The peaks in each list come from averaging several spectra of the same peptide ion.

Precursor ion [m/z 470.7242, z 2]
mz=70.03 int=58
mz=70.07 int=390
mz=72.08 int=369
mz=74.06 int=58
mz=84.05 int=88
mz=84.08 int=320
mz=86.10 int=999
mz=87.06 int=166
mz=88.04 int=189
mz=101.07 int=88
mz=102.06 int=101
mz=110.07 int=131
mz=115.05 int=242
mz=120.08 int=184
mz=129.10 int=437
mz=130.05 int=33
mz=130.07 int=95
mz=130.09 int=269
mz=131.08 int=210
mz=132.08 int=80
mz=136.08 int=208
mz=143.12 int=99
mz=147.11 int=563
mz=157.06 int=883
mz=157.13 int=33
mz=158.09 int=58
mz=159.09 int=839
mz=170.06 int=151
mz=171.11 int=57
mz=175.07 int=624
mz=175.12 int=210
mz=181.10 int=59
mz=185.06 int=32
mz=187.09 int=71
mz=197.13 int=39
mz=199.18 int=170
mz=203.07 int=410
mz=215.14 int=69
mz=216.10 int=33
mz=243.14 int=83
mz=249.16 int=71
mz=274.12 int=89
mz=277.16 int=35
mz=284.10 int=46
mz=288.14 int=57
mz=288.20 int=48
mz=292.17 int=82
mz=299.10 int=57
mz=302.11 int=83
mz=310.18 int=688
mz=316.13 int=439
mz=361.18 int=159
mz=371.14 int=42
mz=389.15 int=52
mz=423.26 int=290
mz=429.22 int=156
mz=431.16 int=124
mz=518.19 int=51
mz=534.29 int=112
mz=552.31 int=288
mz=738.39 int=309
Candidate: SDWEIYK (confidence 0.99)
Modified residues: none; Chemical formula: C44H61N9O14; Share of listed intensity explained: 67%; Bonds covered: 5 of 6; Residues the ladder does not order: S1-D2
Peak annotations: 147.11 (y1 +K); 310.18 (y2 +Y); 423.26 (y3 +I); 552.31 (y4 +E); 738.39 (y5 +W); 203.07 (b2 +SD); 389.15 (b3 +W); 518.19 (b4 +E); 129.10 (y1-H2O); 130.09 (y1-NH3); 292.17 (y2-H2O); 534.29 (y4-H2O); 361.18 (y5-NH3(2+)); 185.06 (b2-H2O); 371.14 (b3-H2O); 175.07 (a2); 215.14 (int EI-CO); 243.14 (int EI); 249.16 (int IY-CO); 274.12 (int DW-CO); 277.16 (int IY); 288.14 (int WE-CO); 302.11 (int DW); 316.13 (int WE); 429.22 (int WEI); 431.16 (int DWE); 84.05 (immonium E-H2O); 84.08 (immonium K-NH3); 86.10 (immonium L/I); 88.04 (immonium D); 102.06 (immonium E); 136.08 (immonium Y); 159.09 (immonium W)

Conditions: The sample is from Escherichia coli. The data were collected using HCD fragmentation.